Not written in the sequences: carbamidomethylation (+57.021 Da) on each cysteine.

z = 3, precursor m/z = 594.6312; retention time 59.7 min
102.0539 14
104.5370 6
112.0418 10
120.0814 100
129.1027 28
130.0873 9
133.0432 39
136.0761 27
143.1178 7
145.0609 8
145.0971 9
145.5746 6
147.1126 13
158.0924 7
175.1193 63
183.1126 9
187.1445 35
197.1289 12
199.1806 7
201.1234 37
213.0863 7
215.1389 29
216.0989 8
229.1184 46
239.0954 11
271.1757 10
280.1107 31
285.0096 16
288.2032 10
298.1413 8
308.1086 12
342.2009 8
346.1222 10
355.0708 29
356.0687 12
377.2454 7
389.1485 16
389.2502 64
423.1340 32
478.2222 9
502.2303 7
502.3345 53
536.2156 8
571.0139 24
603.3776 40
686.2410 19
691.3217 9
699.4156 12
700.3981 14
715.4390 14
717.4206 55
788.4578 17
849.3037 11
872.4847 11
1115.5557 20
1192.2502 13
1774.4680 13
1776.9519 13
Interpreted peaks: 102.0539 (Imm-E), 120.0814 (Imm-F), 133.0432 (Imm-C(cam)), 158.0924 (y1-NH3), 175.1193 (y1), 187.1445 (internal-TL-CO), 197.1289 (internal-TL-H2O), 201.1234 (a2), 215.1389 (internal-TL), 216.0989 (internal-NT), 229.1184 (b2), 271.1757 (y2-NH3), 288.2032 (y2), 342.2009 (b3), 346.1222 (internal-DET), 389.1485 (internal-DIC), 389.2502 (y3), 423.1340 (internal-CFD), 502.2303 (b4), 502.3345 (y4), 536.2156 (internal-DICF), 603.3776 (y5), 699.4156 (y6-H2O), 700.3981 (y6-NH3), 717.4206 (y6), 788.4578 (y7), 872.4847 (y8-NH3), 1115.5557 (y10-H2O)
Ranking:
#1 IDICFDETANTLTIR: 0.99
Matched intensity: 66%; Backbone bonds with an ion: 10 of 14; Neutral mass: 1780.872 Da; Residues the ladder does not order: I1-D2, F5-T8

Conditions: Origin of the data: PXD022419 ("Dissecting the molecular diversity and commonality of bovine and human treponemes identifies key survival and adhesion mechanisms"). The protein sample was treated with trypsin for digestion. Instrument = Q Exactive.